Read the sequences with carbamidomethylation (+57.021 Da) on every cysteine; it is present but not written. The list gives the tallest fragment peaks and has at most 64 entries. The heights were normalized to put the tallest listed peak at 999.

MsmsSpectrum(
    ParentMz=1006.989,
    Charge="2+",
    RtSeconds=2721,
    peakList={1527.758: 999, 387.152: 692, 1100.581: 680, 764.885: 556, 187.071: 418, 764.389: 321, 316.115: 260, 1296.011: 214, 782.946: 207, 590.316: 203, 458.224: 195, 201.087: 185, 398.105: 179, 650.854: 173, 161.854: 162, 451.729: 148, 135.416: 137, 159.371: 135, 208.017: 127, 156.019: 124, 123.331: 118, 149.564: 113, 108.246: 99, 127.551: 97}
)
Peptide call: GEEAVPGSWPWQVSLQDK
Confidence in the match: fairly high, 90%
Runners-up: nothing close
Modified residues: none; Formula: C91H133N23O29; Explained intensity: 66%; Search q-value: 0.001; Precursor neutral mass: 2011.963 Da; Stretches of unproven order: G1-E2, P6-W9, P10-V13, S14-K18
Peaks accounted for: 187.071 (b2) | 201.087 (internal EA) | 316.115 (b3) | 387.152 (b4) | 590.316 (y5) | 764.389 (y13++) | 764.885 (y13++ 13C) | 1100.581 (y9) | 1527.758 (y13)

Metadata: Protease for the digest: trypsin. MS/MS fragmentation: HCD.